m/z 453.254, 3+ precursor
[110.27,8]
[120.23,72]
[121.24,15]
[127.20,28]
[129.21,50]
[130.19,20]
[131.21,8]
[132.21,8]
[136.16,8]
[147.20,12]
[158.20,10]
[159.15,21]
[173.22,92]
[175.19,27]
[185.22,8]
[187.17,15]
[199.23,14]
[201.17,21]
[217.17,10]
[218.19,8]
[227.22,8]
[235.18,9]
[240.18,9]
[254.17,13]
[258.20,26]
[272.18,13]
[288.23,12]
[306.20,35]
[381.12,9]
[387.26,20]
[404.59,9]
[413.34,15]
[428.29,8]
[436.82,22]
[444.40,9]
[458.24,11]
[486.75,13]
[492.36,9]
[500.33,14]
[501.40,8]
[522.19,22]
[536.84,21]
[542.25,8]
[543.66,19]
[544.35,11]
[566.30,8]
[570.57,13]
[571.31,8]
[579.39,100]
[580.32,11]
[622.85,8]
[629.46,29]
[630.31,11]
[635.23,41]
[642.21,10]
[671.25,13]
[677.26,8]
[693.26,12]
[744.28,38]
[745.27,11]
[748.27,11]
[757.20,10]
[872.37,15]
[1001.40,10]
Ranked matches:
1) VWAEKDEIVIR 99%
Modifications: none
Theoretical neutral mass: 1356.7402 Da
Intensity explained: 28%
Bond coverage: 9 of 10
Neutral mass: 1356.740 Da
Stretches of unproven order: V1-W2
Labelled peaks:
[110.27,8] unassigned
[120.23,72] unassigned
[121.24,15] unassigned
[127.20,28] unassigned
[129.21,50] unassigned
[130.19,20] unassigned
[131.21,8] unassigned
[132.21,8] unassigned
[136.16,8] unassigned
[147.20,12] unassigned
[158.20,10] unassigned
[159.15,21] imm W
[173.22,92] unassigned
[175.19,27] y1
[185.22,8] unassigned
[187.17,15] unassigned
[199.23,14] unassigned
[201.17,21] unassigned
[217.17,10] unassigned
[218.19,8] unassigned
[227.22,8] unassigned
[235.18,9] unassigned
[240.18,9] unassigned
[254.17,13] unassigned
[258.20,26] a2
[272.18,13] unassigned
[288.23,12] y2
[306.20,35] y5-H2O^2
[381.12,9] unassigned
[387.26,20] y3
[404.59,9] unassigned
[413.34,15] unassigned
[428.29,8] unassigned
[436.82,22] y7^2
[444.40,9] unassigned
[458.24,11] a4
[486.75,13] unassigned
[492.36,9] unassigned
[500.33,14] y4
[501.40,8] unassigned
[522.19,22] unassigned
[536.84,21] y9^2
[542.25,8] unassigned
[543.66,19] unassigned
[544.35,11] unassigned
[566.30,8] unassigned
[570.57,13] unassigned
[571.31,8] unassigned
[579.39,100] unassigned
[580.32,11] unassigned
[622.85,8] unassigned
[629.46,29] y5
[630.31,11] y5 M+1
[635.23,41] unassigned
[642.21,10] unassigned
[671.25,13] unassigned
[677.26,8] unassigned
[693.26,12] unassigned
[744.28,38] y6
[745.27,11] y6 M+1
[748.27,11] unassigned
[757.20,10] unassigned
[872.37,15] y7
[1001.40,10] y8

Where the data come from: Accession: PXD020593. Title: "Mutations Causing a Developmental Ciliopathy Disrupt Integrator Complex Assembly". The study's record names Drosophila melanogaster and Homo sapiens. Nuclear extracts, anti-FLAG agarose immunoprecipitation, S-Trap digestion with trypsin; nanoLC-MS/MS on C18 PepMap column, Orbitrap Fusion, positive mode top-speed DDA with ion-trap CID MS/MS, label free. The sample: strain: S2. Protease used: trypsin. For these measurements the instrument was Orbitrap Fusion. Fragment m/z values are accurate only to about 0.5.